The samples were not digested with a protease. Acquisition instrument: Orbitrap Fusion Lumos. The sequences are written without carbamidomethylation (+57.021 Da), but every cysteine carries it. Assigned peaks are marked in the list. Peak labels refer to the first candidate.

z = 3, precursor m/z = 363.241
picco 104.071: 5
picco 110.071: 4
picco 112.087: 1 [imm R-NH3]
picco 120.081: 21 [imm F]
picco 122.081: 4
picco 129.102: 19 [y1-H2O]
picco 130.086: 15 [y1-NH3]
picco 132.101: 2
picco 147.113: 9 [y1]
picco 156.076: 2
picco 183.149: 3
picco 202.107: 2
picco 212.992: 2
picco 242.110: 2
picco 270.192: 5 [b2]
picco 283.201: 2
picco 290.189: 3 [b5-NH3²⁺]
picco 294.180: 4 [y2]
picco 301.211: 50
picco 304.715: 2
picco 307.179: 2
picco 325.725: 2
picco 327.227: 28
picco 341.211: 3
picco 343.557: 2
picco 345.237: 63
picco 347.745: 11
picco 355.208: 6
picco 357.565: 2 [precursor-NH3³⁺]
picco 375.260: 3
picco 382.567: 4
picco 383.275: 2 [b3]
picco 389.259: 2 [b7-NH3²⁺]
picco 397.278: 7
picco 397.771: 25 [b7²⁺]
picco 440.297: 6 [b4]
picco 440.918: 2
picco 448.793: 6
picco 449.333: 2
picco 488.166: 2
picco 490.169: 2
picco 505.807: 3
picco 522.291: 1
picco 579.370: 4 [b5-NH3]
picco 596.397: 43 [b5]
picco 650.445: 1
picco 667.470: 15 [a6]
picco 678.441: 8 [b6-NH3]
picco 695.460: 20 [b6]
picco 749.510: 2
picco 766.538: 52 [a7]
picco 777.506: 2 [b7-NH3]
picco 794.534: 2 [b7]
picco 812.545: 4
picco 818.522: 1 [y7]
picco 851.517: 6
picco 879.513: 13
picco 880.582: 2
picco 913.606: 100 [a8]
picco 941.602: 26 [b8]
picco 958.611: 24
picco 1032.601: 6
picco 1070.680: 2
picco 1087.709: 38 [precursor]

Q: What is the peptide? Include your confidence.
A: {"RLLGRVVFK": "99%"}

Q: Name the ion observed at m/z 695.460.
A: The peak at m/z 695.460 is b6: the first 6 residues (RLLGRV), charge 1+.

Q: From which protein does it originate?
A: Histone-lysine N-methyltransferase SMYD3 (SMYD3, Q9H7B4), residues 103 to 111.

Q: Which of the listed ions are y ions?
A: y1, y2 and y7.